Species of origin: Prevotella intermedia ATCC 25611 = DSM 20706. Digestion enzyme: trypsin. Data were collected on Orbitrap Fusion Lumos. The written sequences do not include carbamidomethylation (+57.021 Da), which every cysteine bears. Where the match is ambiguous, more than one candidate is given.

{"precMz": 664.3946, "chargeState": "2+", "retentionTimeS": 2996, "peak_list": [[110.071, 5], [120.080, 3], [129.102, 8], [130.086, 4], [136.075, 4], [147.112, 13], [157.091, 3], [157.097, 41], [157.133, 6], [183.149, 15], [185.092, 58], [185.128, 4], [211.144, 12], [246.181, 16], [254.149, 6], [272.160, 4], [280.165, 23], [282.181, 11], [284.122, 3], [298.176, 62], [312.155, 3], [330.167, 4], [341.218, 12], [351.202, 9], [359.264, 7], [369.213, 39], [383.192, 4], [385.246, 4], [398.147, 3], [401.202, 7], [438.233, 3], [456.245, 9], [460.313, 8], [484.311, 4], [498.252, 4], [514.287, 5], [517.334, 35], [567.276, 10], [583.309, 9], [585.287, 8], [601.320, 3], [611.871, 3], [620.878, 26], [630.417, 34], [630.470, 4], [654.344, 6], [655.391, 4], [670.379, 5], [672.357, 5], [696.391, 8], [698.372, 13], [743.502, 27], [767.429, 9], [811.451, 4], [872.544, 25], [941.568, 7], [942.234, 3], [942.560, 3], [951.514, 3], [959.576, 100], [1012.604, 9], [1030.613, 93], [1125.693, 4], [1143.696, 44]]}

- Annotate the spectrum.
  * 147.11 = y1
* 246.18 = y2
* 359.26 = y3
* 460.31 = y4
* 517.33 = y5
* 630.42 = y6
* 743.50 = y7
* 872.54 = y8
* 959.58 = y9
* 1030.61 = y10
* 1143.70 = y11
* 620.88 = y12++
* 185.09 = b2
* 298.18 = b3
* 369.21 = b4
* 456.25 = b5
* 585.29 = b6
* 698.37 = b7
* 811.45 = b8
* 129.10 = y1-H2O
* 130.09 = y1-NH3
* 941.57 = y9-H2O
* 1012.60 = y10-H2O
* 1125.69 = y11-H2O
* 611.87 = y12-H2O++
* 280.17 = b3-H2O
* 351.20 = b4-H2O
* 438.23 = b5-H2O
* 567.28 = b6-H2O
* 951.51 = b10-H2O
* 157.10 = a2
* 341.22 = a4
* 670.38 = a7
* 655.39 = prec-H2O++
* 157.13 = int. LA-CO
* 183.15 = int. PL-CO
* 185.13 = int. LA
* 211.14 = int. PL
* 254.15 = int. LAS-H2O
* 272.16 = int. LAS
* 282.18 = int. PLA
* 312.16 = int. SEI-H2O
* 330.17 = int. SEI
* 385.25 = int. IIGT
* 401.20 = int. LASE
* 498.25 = int. PLASE

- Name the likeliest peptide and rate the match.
  SPLASEIIGTIVK [0.99]

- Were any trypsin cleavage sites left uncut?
  No.